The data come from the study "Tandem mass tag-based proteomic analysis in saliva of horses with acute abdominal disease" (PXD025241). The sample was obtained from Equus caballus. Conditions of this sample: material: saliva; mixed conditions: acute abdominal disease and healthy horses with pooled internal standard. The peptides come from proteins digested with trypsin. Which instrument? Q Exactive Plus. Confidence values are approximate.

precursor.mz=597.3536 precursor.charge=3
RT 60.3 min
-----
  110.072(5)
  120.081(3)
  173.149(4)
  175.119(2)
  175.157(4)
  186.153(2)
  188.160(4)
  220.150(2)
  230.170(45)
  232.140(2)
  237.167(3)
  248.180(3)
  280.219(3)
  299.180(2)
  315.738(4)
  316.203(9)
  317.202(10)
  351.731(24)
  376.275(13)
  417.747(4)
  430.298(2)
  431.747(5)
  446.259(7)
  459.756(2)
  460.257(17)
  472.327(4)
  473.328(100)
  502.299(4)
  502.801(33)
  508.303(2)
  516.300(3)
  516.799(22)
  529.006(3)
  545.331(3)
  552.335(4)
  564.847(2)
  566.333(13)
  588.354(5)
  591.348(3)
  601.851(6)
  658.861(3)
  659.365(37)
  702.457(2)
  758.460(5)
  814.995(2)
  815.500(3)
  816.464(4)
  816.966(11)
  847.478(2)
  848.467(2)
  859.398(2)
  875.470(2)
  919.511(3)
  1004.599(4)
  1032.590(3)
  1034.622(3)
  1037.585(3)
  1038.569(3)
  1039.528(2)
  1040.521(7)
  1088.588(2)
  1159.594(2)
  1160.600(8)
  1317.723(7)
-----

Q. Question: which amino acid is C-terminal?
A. It is lysine (K).

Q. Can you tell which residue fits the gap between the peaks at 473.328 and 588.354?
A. Between the peaks lies a gap of 115.026, matching aspartate (D), for which the residue mass is 115.027.

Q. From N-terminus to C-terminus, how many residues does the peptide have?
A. 10 residues long.

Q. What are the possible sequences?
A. (+229.16)-K(+229.16)DC(+57.02)GIVADPK(+229.16)
Probability correct: 99%

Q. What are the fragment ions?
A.
ion	m/z
y2+	473.328
whole tag	230.170
b8++	659.365
b2++	351.731
b5++	516.799
b4++	460.257
b6++	566.333
y1+	376.275
b8+	1317.723
b7++	601.851
b3++	431.747
y5+	758.460
y3+	588.354
a5+	1004.599
b5+	1032.590
y2++	237.167
b4+	919.511
parent-H2O+++	591.348
y8+	1088.588
b2+	702.457